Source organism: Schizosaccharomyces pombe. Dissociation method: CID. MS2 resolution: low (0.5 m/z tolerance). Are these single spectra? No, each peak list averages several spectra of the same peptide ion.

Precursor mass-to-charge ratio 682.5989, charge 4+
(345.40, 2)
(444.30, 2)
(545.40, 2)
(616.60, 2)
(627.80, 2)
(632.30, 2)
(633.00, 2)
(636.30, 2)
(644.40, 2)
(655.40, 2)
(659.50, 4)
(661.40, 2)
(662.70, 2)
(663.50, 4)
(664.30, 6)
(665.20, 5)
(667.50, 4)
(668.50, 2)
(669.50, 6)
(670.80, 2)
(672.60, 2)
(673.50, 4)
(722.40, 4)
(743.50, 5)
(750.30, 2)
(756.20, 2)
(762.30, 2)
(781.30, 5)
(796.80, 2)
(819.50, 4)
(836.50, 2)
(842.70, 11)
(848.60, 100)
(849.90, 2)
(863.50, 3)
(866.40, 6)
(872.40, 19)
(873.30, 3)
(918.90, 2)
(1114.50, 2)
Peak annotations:
y22(3+): 848.60
y23(3+): 872.40
y22-18(3+): 842.70
b12(2+): 659.50
y15(2+): 863.50
y5: 545.40
y4: 444.30
Interpretation: LASDNPYLQTTIHHLEDYATVGLR - confident, 99%
Modifications: none
Chemical formula: C121H187N33O39
Monoisotopic mass: 2726.3664 Da
Bond coverage: 6 of 23